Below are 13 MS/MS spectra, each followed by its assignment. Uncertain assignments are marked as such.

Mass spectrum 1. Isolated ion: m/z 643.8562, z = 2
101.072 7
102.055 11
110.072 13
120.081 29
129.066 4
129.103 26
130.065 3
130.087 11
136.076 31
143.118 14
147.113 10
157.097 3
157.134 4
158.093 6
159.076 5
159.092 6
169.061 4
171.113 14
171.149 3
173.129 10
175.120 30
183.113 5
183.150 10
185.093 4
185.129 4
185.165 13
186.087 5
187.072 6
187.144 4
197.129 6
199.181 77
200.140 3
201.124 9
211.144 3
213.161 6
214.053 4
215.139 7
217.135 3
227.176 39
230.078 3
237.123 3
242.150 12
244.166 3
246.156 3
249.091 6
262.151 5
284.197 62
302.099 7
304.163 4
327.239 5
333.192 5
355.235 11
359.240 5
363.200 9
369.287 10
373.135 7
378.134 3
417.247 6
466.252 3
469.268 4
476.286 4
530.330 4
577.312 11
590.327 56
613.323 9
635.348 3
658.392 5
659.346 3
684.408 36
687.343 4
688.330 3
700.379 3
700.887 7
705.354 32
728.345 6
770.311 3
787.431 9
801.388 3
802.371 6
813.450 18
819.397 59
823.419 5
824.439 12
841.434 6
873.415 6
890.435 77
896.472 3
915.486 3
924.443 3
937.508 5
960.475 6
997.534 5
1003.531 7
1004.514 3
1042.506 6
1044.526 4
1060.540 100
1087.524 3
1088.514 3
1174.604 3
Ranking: {"ILGLANN[+0.9840]NITSR": 0.98}
Annotated peaks:
ion	m/z
int LG-CO	143.118
int LA-CO	157.134
y1-NH3	158.093
int LG	171.113
y1	175.120
int LA	185.129
int AN	186.087
int IT-CO	187.144
int IT-H2O	197.129
a2	199.181
int IT	215.139
b2	227.176
int NN[+0.9840]	230.078
int GLA	242.150
y2	262.151
b3	284.197
int LGLA	355.235
y3	363.200
y4	476.286
y5	590.327
p-NH3²⁺	635.348
y6-H2O	687.343
y6-NH3	688.330
y6	705.354
y7-H2O	801.388
y7-NH3	802.371
y7	819.397
y8-NH3	873.415
y8	890.435
y10	1060.540

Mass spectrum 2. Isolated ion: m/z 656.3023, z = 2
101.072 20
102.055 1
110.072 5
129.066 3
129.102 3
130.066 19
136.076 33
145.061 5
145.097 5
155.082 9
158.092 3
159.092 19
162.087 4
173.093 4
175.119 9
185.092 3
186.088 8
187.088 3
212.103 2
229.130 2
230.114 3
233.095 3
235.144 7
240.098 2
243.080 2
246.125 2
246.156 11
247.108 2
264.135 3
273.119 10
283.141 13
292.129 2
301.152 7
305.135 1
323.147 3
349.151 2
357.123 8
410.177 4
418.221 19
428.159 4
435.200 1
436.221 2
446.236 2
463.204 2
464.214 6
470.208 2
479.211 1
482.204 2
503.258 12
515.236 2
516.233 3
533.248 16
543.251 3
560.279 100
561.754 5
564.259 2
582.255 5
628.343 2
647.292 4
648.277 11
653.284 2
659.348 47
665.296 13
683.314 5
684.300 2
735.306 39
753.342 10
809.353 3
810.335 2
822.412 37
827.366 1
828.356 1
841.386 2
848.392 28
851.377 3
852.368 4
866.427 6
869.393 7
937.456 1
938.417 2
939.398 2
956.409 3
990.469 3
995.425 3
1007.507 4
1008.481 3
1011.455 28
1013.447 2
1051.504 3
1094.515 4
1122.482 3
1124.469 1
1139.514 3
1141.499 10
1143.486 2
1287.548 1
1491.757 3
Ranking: {"ATQYLSDN[+0.9840]GWR": 0.99}
Annotated peaks:
ion	m/z
immonium Q	101.072
immonium Y	136.076
a2	145.097
b2-H2O	155.082
y1-NH3	158.092
immonium W	159.092
b2	173.093
y1	175.119
int TQ-H2O	212.103
int TQ	230.114
int QY-CO	264.135
b3-H2O	283.141
int QY	292.129
b3	301.152
y3	418.221
a4	436.221
b4	464.214
y4-H2O	515.236
y4	533.248
p-H2O²⁺	647.292
y5	648.277
y6	735.306
y7	848.392
y8	1011.455
y9-NH3	1122.482
y9	1139.514

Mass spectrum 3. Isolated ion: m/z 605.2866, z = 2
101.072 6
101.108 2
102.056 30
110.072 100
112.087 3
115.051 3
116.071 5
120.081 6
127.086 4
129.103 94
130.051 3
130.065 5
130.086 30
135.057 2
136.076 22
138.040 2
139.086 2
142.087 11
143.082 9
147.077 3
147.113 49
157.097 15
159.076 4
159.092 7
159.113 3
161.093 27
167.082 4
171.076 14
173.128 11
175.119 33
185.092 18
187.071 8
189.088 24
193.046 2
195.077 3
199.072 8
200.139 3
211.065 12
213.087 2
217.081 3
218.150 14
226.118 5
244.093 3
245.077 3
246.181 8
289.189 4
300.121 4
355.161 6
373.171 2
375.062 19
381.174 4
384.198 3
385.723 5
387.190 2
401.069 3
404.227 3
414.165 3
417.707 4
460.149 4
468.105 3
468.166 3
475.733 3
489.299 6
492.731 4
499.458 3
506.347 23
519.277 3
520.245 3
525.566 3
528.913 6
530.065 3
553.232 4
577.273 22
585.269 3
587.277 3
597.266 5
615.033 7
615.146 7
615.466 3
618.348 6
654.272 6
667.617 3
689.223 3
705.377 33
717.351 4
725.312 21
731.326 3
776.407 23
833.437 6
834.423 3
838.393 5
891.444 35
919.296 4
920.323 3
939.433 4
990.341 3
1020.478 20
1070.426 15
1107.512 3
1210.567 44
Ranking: {"TSEDASESGVVK via the M+1 peak": 0.99}
Annotated peaks:
ion	m/z
immonium K	101.108
immonium E	102.056
y1-H2O	129.103
y1-NH3	130.086
y1	147.113
a2	161.093
b2-H2O	171.076
b2	189.088
y2	246.181
b3-H2O	300.121
int ESGV	373.171
y5	489.299
y6	618.348
y7	705.377
y8	776.407
y9	891.444
y10	1020.478
y11	1107.512

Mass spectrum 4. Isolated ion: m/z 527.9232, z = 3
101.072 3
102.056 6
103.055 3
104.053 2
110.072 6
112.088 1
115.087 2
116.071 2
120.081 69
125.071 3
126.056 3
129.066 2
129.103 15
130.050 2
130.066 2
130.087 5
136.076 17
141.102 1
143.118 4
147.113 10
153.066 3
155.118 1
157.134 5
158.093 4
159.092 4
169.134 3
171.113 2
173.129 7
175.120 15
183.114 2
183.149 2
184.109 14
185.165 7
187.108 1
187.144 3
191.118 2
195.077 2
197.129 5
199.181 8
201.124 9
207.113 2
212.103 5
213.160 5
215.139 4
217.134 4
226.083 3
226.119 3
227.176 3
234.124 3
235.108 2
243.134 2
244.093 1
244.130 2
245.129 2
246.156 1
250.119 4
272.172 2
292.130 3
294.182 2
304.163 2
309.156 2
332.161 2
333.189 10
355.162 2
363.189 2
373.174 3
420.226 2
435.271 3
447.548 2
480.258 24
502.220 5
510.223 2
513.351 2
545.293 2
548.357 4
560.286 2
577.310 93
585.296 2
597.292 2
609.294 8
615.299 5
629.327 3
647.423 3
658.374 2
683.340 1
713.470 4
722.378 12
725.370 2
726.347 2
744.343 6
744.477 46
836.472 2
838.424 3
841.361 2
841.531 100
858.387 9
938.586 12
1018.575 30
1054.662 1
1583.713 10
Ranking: {"DKEELENFPFSAR": 0.99}
Annotated peaks:
ion	m/z
immonium E	102.056
immonium R-NH3	112.088
immonium F	120.081
y1-NH3	158.093
y1	175.120
b2-H2O	226.119
b2	244.130
y2	246.156
int PFS	332.161
y3	333.189
b3-H2O	355.162
b3	373.174
y4	480.258
b4	502.220
y5-NH3	560.286
y5	577.310
b5-H2O	597.292
b5	615.299
b6	744.343
y7	838.424
b7-NH3	841.361
b7	858.387

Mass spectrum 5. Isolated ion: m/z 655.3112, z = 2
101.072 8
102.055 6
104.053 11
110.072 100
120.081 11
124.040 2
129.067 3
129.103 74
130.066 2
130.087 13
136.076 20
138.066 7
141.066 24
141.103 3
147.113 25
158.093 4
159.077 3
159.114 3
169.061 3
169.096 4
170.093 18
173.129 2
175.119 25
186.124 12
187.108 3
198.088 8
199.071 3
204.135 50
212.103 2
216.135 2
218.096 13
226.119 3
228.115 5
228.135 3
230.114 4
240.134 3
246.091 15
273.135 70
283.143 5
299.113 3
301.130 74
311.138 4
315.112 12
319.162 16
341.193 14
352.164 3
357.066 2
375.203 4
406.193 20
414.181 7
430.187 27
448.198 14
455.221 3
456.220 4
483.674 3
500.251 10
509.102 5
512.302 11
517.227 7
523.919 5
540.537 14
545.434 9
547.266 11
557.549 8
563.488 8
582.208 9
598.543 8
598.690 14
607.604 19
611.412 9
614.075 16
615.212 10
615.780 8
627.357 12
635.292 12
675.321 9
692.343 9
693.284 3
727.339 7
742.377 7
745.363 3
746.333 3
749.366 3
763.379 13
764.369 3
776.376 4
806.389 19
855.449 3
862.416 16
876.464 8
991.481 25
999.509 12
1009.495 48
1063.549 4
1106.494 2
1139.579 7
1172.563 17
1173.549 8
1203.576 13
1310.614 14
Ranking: {"HYFVQTQSN[+0.9840]GK": 0.99}
Annotated peaks:
ion	m/z
immonium Q	101.072
immonium H	110.072
immonium F	120.081
y1-H2O	129.103
y1-NH3	130.087
immonium Y	136.076
y1	147.113
y2-H2O	186.124
y2-NH3	187.108
y2	204.135
int QT-H2O	212.103
int VQ	228.135
int QT	230.114
a2	273.135
int YF-CO	283.143
b2	301.130
int YF	311.138
y3	319.162
int FVQ	375.203
y4	406.193
b3-H2O	430.187
b3	448.198
y5-NH3	517.227
b4	547.266
y6	635.292
b5	675.321
y7-NH3	746.333
b6	776.376
y8	862.416
b8	991.481
y9	1009.495
b9	1106.494
y10	1172.563

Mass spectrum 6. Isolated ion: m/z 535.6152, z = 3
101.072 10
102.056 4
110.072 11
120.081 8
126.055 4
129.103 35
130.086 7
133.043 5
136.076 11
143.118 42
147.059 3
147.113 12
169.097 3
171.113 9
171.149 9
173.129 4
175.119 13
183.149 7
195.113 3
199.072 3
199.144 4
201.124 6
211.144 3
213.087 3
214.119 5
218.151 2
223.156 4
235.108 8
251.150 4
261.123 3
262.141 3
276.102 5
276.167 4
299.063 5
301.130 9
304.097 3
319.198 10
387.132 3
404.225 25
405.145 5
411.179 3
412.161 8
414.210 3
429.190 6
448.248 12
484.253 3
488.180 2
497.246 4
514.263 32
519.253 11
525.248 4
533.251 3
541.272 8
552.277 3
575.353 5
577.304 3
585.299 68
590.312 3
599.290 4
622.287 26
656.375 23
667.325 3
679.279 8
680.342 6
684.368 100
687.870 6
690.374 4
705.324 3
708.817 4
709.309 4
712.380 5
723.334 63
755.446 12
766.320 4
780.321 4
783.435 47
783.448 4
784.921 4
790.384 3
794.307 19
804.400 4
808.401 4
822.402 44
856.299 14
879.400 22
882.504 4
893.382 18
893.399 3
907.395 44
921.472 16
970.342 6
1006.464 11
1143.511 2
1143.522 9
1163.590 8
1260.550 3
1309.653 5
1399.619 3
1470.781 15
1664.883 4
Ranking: {"RELDAVVVTC[+71.0371]ETAK": 0.75}
Annotated peaks:
ion	m/z
immonium E	102.056
y1-H2O	129.103
y1-NH3	130.086
int AV-CO	143.118
y1	147.113
int AV	171.113
int VV-CO	171.149
int VV	199.144
y2-NH3	201.124
y2	218.151
int TC[+71.0371]	276.102
int C[+71.0371]E	304.097
y3	319.198
int TC[+71.0371]E-H2O	387.132
int TC[+71.0371]E	405.145
b4	514.263
b5	585.299
y5	622.287
a6	656.375
b6	684.368
y6-H2O	705.324
y6	723.334
a7	755.446
b7	783.435
y7-H2O	804.400
y7	822.402
b8	882.504
y8	921.472

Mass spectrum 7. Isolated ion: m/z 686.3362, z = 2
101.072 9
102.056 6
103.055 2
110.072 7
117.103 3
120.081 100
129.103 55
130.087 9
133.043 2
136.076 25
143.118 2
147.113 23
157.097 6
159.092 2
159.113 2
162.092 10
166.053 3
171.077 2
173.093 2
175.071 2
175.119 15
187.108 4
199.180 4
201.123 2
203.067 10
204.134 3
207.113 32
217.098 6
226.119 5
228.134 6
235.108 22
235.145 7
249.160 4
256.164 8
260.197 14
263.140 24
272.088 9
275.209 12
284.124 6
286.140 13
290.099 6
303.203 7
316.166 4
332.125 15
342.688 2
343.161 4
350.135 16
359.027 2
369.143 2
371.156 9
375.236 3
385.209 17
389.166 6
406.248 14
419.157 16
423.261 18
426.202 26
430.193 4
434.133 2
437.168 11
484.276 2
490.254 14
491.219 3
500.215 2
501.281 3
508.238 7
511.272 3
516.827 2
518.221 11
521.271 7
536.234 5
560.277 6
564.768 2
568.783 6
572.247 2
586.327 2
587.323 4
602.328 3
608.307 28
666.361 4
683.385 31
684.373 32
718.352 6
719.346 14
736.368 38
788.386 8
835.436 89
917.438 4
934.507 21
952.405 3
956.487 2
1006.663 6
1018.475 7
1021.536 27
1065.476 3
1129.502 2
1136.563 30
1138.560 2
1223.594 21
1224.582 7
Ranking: {"FSDWKMNSTVR via the M+1 peak": 0.90}
Annotated peaks:
ion	m/z
immonium F	120.081
immonium W	159.092
y1	175.119
a2	207.113
b2-H2O	217.098
b2	235.108
b3-H2O	332.125
b3	350.135
y3	375.236
b6-H2O²⁺	389.166
y8²⁺	511.272
y9-NH3²⁺	560.277
y9²⁺	568.783
y7	835.436
y8	1021.536
y9	1136.563
y10	1223.594

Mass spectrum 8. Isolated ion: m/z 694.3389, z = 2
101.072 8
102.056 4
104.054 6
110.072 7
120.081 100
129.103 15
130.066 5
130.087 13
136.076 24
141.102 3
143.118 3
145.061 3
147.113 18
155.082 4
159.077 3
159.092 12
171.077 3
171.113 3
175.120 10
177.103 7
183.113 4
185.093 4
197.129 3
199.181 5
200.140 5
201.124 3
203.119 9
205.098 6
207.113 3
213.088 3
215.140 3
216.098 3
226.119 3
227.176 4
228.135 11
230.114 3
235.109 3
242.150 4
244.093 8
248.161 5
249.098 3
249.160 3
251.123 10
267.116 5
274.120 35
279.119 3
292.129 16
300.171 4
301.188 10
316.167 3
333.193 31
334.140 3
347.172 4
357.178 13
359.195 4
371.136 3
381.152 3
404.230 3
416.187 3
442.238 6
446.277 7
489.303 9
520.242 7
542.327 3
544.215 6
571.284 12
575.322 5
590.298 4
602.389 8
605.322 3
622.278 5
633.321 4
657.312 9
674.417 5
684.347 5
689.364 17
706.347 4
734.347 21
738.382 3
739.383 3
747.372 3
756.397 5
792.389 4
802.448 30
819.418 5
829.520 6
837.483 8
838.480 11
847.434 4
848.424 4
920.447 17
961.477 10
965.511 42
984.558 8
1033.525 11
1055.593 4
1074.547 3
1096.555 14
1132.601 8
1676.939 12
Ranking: {"GSFMYLNELWK": 0.99}
Annotated peaks:
ion	m/z
immonium E	102.056
immonium M	104.054
immonium F	120.081
y1-H2O	129.103
y1-NH3	130.087
immonium Y	136.076
b2	145.061
y1	147.113
immonium W	159.092
int LN-CO	200.140
int SF-CO	207.113
int NE-CO	216.098
int LN	228.135
int SF	235.109
int NE	244.093
int FM-CO	251.123
b3-H2O	274.120
int FM	279.119
b3	292.129
int LW	300.171
y2-NH3	316.167
y2	333.193
int LNE	357.178
y3	446.277
int YLNE	520.242
y4	575.322
y10-NH3²⁺	657.312
y5	689.364
y6	802.448
y7	965.511
y8	1096.555

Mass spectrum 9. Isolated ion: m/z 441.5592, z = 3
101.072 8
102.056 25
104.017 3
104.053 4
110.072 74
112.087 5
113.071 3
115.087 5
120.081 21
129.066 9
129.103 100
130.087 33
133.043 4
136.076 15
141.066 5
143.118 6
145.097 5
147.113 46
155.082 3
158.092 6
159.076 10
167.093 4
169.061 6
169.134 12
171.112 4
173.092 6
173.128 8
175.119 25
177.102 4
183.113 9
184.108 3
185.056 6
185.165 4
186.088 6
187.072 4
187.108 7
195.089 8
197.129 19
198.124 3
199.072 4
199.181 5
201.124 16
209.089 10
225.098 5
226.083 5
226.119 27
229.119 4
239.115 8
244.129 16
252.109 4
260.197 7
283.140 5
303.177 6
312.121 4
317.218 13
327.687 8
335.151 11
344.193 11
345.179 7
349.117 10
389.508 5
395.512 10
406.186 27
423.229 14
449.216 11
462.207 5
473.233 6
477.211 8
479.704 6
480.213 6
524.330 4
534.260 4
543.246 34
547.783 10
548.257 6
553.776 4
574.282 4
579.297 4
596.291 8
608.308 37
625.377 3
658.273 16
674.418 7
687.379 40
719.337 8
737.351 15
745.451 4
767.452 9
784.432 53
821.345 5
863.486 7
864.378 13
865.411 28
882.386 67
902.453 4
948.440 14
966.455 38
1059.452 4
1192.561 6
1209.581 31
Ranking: {"LDKTGAEGQM[+31.9898]LK": 0.90}
Annotated peaks:
ion	m/z
immonium Q	101.072
immonium E	102.056
immonium M	104.053
y1-H2O	129.103
y1-NH3	130.087
y1	147.113
a2	201.124
b2	229.119
y2	260.197
int DKT	345.179
int GQM[+31.9898]	349.117
y3	423.229
y4-NH3	534.260
y10²⁺	547.783
y11-H2O²⁺	596.291
y5	608.308
y6-H2O	719.337
y6	737.351
y8	865.411
y9-H2O	948.440
y9	966.455
y11-NH3	1192.561
y11	1209.581

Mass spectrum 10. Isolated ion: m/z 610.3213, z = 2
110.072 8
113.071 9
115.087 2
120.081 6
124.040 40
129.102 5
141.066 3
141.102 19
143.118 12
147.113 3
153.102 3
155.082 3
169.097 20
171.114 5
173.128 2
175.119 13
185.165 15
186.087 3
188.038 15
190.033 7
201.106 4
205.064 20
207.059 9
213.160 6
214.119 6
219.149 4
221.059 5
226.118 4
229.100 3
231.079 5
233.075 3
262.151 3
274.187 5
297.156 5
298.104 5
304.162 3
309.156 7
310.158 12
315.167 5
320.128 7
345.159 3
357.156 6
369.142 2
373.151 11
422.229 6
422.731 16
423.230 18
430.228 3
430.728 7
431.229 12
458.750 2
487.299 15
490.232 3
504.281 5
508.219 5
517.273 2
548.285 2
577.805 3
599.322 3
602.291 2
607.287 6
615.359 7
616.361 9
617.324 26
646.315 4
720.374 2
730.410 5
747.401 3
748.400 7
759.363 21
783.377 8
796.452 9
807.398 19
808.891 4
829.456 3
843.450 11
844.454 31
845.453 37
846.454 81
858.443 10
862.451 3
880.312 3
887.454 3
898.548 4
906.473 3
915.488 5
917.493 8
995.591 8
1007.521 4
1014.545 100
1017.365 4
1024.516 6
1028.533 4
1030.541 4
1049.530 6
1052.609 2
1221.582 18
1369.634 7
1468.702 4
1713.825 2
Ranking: {"AVGM[+31.9898]VIPSTQGK": 0.40}
Annotated peaks:
ion	m/z
y1-H2O	129.102
a2	143.118
y1	147.113
b2-H2O	153.102
b2	171.114
y3-NH3	315.167
b4-H2O	373.151
b5	490.232
y6	617.324
y7	730.410
y10	1049.530

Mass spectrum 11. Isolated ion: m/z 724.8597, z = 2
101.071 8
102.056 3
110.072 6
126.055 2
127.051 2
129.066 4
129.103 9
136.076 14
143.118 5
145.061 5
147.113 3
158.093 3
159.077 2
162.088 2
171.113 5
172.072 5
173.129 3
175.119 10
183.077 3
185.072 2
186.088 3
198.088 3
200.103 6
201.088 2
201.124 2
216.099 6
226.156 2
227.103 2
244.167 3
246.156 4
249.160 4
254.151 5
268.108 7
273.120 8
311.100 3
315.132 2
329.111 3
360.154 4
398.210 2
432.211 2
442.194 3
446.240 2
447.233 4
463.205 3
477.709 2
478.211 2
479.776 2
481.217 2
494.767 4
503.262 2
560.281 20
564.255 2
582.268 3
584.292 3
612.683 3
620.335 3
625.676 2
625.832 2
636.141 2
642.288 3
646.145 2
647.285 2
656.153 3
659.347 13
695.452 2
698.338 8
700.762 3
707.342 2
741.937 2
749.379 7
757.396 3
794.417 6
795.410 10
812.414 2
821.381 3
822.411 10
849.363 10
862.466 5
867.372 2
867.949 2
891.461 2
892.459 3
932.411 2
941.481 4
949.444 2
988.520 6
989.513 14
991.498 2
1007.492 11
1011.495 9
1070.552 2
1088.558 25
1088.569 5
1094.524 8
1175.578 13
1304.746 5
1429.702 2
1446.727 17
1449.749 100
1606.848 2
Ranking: {"SGQSPELETSVASR via the M+1 peak": 0.99}
Annotated peaks:
ion	m/z
immonium Q	101.071
immonium E	102.056
b2-H2O	127.051
b2	145.061
y1-NH3	158.093
y1	175.119
b3	273.120
b4	360.154
y6	620.335
y7	749.379
y8	862.466
y9	991.498
y10-H2O	1070.552
y10	1088.558
y11	1175.578

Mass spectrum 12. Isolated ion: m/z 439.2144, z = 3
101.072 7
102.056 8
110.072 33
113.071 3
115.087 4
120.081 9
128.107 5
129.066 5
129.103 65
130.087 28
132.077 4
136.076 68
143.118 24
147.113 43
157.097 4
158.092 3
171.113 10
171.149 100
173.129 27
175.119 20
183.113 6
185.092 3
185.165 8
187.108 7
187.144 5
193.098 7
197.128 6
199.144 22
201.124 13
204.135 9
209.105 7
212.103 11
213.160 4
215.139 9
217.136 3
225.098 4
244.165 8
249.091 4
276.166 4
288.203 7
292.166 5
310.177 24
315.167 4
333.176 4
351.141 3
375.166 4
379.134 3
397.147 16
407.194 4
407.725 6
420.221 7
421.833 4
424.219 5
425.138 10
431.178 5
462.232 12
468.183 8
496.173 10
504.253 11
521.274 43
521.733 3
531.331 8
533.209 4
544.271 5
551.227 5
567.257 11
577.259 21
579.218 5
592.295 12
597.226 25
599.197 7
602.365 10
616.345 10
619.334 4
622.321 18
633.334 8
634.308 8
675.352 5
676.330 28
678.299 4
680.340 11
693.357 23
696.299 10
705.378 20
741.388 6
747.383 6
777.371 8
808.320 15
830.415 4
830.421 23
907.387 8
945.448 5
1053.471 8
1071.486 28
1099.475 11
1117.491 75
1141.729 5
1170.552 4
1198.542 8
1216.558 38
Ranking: {"VVGS[+27.9949]DHATPNYK": 0.85}
Annotated peaks:
ion	m/z
immonium H	110.072
y1-H2O	129.103
y1-NH3	130.087
immonium Y	136.076
y1	147.113
int VG	157.097
a2	171.149
b2	199.144
int HA	209.105
int PN	212.103
y2-H2O	292.166
y2	310.177
int PNY	375.166
y3-NH3	407.194
y3	424.219
y4	521.274
y9-H2O²⁺	521.733
y5	622.321
y6-H2O	675.352
y6-NH3	676.330
y6	693.357
y7	830.415
y8	945.448
y10-H2O	1099.475
y10	1117.491
y11-H2O	1198.542
y11	1216.558

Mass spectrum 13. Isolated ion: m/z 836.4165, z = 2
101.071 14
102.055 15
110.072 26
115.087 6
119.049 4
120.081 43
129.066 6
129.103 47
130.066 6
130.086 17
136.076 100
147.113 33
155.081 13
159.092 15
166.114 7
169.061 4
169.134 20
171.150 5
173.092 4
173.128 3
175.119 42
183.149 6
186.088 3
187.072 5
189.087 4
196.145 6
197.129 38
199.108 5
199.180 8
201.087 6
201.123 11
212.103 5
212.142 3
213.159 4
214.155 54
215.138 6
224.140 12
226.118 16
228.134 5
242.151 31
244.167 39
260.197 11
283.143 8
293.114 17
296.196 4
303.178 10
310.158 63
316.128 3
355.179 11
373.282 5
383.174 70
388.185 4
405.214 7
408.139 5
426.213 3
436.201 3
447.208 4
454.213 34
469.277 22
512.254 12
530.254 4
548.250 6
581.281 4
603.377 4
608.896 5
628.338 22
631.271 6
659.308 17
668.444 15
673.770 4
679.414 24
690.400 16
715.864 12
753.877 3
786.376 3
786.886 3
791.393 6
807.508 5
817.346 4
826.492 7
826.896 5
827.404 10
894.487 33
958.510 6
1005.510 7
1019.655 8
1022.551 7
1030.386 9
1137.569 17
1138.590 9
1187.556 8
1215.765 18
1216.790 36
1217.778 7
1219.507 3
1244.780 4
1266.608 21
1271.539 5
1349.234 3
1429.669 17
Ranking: {"QLYEDQGFSTELLK via the M+1 peak": 0.99}
Annotated peaks:
ion	m/z
a1	101.071
immonium E	102.055
immonium F	120.081
y1-H2O	129.103
y1-NH3	130.086
immonium Y	136.076
y1	147.113
a2	214.155
b2-H2O	224.140
b2	242.151
y2	260.197
y3	373.282
b3-NH3	388.185
b3	405.214
int YED	408.139
y5	603.377
b5-H2O	631.271
y6	690.400
b7-NH3	817.346
p-H2O²⁺	826.896
p-NH3²⁺	827.404
y8	894.487
y9-NH3	1005.510
y9	1022.551
y10	1137.569
y11	1266.608
y12	1429.669

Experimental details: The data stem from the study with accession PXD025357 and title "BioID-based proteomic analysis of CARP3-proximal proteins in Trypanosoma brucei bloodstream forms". The material is from Trypanosoma brucei. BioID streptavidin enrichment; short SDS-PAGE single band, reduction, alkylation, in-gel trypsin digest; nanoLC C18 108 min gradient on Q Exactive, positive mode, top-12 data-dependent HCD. Cleavage enzyme: trypsin. Data acquired on Q Exactive. Fragment peaks have been charge-reduced to 1+ wherever their charge could be determined.